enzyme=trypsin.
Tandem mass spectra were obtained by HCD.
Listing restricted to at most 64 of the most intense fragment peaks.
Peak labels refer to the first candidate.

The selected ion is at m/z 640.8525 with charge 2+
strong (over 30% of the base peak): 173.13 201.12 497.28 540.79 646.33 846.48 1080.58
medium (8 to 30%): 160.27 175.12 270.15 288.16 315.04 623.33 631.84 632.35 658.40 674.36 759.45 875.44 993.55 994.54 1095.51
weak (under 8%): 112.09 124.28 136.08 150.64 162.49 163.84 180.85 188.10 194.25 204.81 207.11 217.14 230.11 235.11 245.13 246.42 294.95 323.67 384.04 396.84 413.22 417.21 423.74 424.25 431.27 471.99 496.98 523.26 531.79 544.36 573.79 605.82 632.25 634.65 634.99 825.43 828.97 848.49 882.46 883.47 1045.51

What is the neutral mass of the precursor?
1279.690 Da, i.e. (m/z − 1.00728) × 2.

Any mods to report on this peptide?
Modifications to report: none.

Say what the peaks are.
112.09 (immonium R-17), 173.13 (a_2), 175.12 (y_1), 201.12 (b_2), 207.11 (int. SF-28), 235.11 (int. SF), 270.15 (b_3-18), 288.16 (b_3), 417.21 (b_4-18), 423.74 (y_7(2+)), 431.27 (y_3), 497.28 (y_8(2+)), 531.79 (y_9-18(2+)), 540.79 (y_9(2+)), 544.36 (y_4), 631.84 (precursor-18(2+)), 632.35 (precursor-18(2+) M+1), 658.40 (y_5), 759.45 (y_6), 846.48 (y_7), 993.55 (y_8), 1080.58 (y_9)

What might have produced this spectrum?
SLSFSTNLQKR (confidence 0.99)

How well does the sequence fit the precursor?
Against the calculated m/z of 640.8515, the error is +1.6 ppm.

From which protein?
Interferon alpha-10 (IFNA10, P01566), residues 174 to 184 (not unique: other genes encoding it, 2).

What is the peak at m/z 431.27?
For m/z 431.27, the assignment is y_3: the last 3 residues (QKR), charge 1+.